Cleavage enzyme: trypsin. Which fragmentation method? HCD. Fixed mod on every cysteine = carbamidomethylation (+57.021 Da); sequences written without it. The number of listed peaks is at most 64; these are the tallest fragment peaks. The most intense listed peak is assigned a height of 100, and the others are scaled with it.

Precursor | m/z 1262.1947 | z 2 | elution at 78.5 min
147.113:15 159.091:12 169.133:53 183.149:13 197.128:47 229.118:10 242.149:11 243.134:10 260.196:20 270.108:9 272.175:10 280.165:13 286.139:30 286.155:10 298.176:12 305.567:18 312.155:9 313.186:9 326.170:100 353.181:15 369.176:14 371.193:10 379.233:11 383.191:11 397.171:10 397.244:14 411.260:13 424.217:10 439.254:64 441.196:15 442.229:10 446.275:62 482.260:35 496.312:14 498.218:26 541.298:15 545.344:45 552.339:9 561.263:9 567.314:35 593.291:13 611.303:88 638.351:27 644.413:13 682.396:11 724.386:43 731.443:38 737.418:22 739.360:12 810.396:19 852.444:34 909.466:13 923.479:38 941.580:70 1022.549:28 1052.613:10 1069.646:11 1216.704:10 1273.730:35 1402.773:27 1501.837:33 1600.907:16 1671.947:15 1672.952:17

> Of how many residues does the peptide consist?
It contains 23 residues.

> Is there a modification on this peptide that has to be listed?
No, none to report.

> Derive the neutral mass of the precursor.
The neutral mass is 2522.375 Da, from (m/z − 1.00728) × 2.

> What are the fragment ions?
y_1 (147.113), W immonium (159.091), internal PV-CO (169.133), internal PV (197.128), internal VE (229.118), internal LQ (242.149), internal EL (243.134), y_2 (260.196), internal GDP (270.108), internal PIS-H2O (280.165), b_3 (286.139), internal VW (286.155), internal PIS (298.176), internal DPV (312.155), internal LQA (313.186), internal PVE (326.170), internal ELQ-H2O (353.181), internal GDPV (369.176), internal ELQ (371.193), b_4 (383.191), internal PISV (397.244), internal PVEL (439.254), internal DPVE (441.196), internal ELQA (442.229), y_3 (446.275), b_5 (482.260), internal PISVV (496.312), y_4 (545.344), internal PVELQ (567.314), b_6-H2O (593.291), b_6 (611.303), internal PVELQA (638.351), y_5 (644.413), internal PISVVW (682.396), b_7 (724.386), y_6 (731.443), b_8 (852.444), b_9 (923.479), y_8 (941.580), b_10 (1022.549), y_9-NH3 (1052.613), y_9 (1069.646), y_10 (1216.704), y_11 (1273.730), y_12 (1402.773), y_13 (1501.837), y_14 (1600.907), y_15 (1671.947), y_15 isotope (1672.952)

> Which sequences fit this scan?
IGDPVELQAVVEGFQPISVVWLK, high, 99%

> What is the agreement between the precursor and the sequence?
Using the theoretical m/z of 1262.1965, one obtains an error of -1.4 ppm.

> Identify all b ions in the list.
b3, b4, b5, b6, b7, b8, b9 and b10.